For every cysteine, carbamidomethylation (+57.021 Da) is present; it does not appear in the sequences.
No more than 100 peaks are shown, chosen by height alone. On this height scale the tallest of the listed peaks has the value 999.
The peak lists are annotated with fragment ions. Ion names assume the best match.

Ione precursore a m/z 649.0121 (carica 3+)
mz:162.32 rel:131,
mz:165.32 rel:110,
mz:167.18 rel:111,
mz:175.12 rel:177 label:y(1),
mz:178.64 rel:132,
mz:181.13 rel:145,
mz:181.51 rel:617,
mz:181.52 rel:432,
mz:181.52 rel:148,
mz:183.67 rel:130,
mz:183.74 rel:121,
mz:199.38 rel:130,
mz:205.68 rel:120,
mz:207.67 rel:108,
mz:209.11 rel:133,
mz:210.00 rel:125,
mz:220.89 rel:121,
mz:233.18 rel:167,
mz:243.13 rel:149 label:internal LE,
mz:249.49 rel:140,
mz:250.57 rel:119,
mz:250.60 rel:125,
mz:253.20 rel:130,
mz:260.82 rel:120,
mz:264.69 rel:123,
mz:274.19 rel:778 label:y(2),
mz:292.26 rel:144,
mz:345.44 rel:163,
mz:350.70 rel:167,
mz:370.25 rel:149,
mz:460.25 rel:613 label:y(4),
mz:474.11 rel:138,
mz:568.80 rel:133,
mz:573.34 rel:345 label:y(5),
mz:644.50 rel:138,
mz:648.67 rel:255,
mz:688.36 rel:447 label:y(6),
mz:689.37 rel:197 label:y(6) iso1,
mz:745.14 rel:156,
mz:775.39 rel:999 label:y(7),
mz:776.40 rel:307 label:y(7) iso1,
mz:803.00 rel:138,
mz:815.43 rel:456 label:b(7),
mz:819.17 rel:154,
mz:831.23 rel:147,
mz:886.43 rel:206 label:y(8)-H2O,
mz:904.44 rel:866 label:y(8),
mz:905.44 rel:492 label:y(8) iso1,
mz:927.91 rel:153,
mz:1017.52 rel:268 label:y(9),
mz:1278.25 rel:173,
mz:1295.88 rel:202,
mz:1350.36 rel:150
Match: WTVTLVDLLESDIADVR
Confidence: almost certain, 99%
Modified residues: none | Calculated mass: 1944.0204 Da | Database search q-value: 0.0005 | Measured neutral mass: 1944.014 Da | Stretches of unproven order: W1-D7, A14-D15

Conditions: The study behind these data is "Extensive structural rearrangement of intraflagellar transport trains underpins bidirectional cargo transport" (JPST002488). The sample was obtained from Chlamydomonas reinhardtii. Experimental condition: strain: CC-4422 (dhc1b-3, mt+); genotype: dhc1b-3 temperature-sensitive dynein-2 heavy chain mutant; material: cilia; treatment: 34 °C for 10 hours, in situ DSSO cross-linking; medium: Tris-acetate-phosphate (TAP); extract: DSSO cross-linked peptides, size exclusion chromatography fraction; fraction: SEC C4. Protein cleavage by trypsin. Mass spectrometer: Orbitrap Eclipse.